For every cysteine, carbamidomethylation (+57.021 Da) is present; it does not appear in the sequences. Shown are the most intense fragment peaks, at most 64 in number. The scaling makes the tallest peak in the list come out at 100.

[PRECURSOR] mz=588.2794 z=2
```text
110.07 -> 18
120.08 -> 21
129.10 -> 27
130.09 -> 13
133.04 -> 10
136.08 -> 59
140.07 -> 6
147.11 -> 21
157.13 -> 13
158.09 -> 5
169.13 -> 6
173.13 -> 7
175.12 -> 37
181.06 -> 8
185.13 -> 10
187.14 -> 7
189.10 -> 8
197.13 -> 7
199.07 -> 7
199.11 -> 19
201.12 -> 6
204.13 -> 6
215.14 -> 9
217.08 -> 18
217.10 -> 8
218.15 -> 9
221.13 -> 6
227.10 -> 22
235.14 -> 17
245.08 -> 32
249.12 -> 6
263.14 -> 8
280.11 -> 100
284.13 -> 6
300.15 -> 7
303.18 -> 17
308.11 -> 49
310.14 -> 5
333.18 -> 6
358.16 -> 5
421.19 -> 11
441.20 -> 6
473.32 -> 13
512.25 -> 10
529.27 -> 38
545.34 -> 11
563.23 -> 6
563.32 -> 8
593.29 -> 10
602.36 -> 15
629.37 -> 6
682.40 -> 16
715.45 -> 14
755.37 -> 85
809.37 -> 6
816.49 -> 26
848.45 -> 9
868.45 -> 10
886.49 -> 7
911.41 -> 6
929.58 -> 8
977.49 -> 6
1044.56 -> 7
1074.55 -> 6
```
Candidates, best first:
- CFIPEPEQR [secure]
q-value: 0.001
Precursor neutral mass: 1174.544 Da
Order taken from the database: C1-F2, P4-E5, P6-E7
Marked peaks: F immonium 120.08; a1 133.04; y1-NH3 158.09; y1 175.12; a2 280.11; y2 303.18; b2 308.11; b3 421.19; y4-NH3 512.25; y4 529.27; y6 755.37; y7 868.45

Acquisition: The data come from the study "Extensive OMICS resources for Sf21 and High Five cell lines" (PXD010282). Organisms in this study: Spodoptera frugiperda and Trichoplusia ni. Experimental condition: strain: Sf21; material: cells; extract: tryptic peptides, high pH reversed-phase prefractionated; method: MaxQuant Andromeda peak list, HCD FTMS. The proteins underwent trypsin digestion. Charge deconvolution was applied to those fragments whose charge was readable.